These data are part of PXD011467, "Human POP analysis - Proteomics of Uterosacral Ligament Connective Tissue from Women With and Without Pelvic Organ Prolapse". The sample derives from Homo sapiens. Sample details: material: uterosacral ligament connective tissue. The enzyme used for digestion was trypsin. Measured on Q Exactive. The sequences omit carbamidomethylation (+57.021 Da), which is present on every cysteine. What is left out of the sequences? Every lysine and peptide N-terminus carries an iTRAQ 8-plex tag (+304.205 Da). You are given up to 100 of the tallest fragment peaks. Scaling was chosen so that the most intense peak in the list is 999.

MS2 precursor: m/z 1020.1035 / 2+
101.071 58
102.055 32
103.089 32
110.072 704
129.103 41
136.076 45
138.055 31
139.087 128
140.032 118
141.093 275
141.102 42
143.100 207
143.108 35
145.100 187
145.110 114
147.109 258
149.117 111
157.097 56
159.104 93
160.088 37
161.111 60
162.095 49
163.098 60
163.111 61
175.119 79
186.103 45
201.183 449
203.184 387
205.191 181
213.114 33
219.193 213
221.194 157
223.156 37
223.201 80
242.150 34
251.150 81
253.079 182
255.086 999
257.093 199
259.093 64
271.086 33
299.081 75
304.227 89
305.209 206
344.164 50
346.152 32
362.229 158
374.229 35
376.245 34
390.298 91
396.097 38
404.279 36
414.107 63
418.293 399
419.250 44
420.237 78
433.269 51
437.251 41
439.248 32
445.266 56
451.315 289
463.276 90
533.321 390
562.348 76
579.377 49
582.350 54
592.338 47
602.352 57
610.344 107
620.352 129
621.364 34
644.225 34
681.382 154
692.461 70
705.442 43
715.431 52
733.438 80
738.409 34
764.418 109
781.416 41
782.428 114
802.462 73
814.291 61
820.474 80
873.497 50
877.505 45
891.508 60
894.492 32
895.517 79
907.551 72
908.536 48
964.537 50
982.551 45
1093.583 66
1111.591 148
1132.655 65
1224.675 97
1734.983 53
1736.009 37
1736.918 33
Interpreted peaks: y1+ 451.315; y2+ 579.377; y3+ 692.461; y5+ 907.551; b1+ 418.293; b2+ 533.321; b3+ 620.352; b4+ 733.438; b5+ 820.474; b6+ 891.508; b8+ 1132.655; y2-NH3+ 562.348; b3-H2O+ 602.352; b4-H2O+ 715.431; b5-H2O+ 802.462; b6-H2O+ 873.497; a1+ 390.298; a4+ 705.442; Imm-Q 101.071
Ranking:
1) IDSLSAQLSQLQK, probability 0.99
Mods: only the fixed ones | Explained intensity: 20% | Protein match: Prelamin-A/C (LMNA, P02545) | Protein positions: 299-311 | Taxon: Homo sapiens | Observed mass: 2038.192 Da